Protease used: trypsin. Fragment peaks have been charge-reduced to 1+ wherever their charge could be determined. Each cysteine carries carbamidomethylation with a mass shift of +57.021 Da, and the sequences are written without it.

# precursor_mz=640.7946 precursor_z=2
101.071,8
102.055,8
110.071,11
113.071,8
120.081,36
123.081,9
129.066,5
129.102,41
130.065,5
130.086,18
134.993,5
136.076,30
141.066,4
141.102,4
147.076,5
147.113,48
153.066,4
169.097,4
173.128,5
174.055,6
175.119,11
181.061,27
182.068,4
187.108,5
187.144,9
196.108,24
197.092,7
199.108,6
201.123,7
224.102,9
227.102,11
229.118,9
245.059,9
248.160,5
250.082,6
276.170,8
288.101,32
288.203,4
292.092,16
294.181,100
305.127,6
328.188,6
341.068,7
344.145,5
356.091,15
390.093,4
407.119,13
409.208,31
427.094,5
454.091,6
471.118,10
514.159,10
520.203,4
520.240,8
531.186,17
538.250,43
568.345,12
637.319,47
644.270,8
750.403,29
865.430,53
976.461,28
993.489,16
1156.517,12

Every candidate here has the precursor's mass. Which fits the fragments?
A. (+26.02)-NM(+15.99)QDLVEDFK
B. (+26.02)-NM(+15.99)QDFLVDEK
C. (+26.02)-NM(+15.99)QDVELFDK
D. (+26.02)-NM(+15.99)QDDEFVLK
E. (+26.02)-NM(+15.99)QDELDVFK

A, which is (+26.02)-NM(+15.99)QDLVEDFK. Matched b and y fragment ions: 12 for A, 7 for B, 8 for C, 7 for D and 8 for E.

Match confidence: 0.90
Ion assignments:
m/z 147.113: y1
m/z 294.181: y2
m/z 409.208: y3
m/z 538.250: y4
m/z 637.319: y5
m/z 750.403: y6
m/z 865.430: y7
m/z 993.489: y8
m/z 141.066: b1
m/z 288.101: b2
m/z 531.186: b4
m/z 644.270: b5
m/z 129.102: y1-H2O
m/z 130.086: y1-NH3
m/z 276.170: y2-H2O
m/z 520.240: y4-H2O
m/z 976.461: y8-NH3
m/z 224.102: b2-CH4SO
m/z 514.159: b4-NH3
m/z 113.071: a1
m/z 201.123: int DL-CO
m/z 229.118: int DL
m/z 328.188: int DLV
m/z 344.145: int VED
m/z 101.071: imm(Q)
m/z 102.055: imm(E)
m/z 120.081: imm(F)